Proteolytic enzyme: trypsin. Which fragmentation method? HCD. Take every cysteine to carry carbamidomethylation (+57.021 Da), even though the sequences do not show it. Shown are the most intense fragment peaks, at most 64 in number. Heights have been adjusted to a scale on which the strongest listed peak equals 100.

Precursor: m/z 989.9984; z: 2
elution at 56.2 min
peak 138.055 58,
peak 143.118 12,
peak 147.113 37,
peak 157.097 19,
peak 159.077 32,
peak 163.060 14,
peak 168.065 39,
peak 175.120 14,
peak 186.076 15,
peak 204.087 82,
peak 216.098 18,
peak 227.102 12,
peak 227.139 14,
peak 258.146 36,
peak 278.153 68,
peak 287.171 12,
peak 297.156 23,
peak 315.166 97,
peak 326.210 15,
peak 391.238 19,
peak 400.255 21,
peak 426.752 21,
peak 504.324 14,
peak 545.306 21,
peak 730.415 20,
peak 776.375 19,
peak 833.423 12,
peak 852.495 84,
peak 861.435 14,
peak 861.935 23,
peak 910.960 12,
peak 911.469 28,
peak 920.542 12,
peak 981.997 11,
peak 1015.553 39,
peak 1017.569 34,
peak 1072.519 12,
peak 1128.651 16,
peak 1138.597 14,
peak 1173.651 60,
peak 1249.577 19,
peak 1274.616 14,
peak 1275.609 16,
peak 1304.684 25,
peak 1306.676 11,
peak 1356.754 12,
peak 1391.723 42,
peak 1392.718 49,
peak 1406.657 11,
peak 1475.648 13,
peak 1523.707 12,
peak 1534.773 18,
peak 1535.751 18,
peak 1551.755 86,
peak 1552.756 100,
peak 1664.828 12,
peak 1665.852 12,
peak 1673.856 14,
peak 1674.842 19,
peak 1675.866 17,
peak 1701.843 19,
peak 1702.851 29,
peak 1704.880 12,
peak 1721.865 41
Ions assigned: 147.113 y1, 278.153 y2, 391.238 y3, 504.324 y4, 730.415 y6, 1017.569 y8, 1173.651 y10, 1304.684 y11, 1391.723 y12, 1551.755 y13, 776.375 y13++, 1664.828 y14, 1721.865 y15, 861.435 y15++, 910.960 y16++, 159.077 b2, 258.146 b3, 315.166 b4, 1249.577 b12, 1701.843 b16, 297.156 b4-H2O, 287.171 a4, 1673.856 a16, 157.097 internal VG, 227.102 internal PE, 861.935 y15++ 13C, 1392.718 y12 13C, 1552.756 y13 13C, 1702.851 b16 13C
Plausible peptides:
  SAVGICSMGVMRPELIMK | 90%
Share of listed intensity explained: 57%; Bond coverage: 13 of 17; Observed mass: 1977.982 Da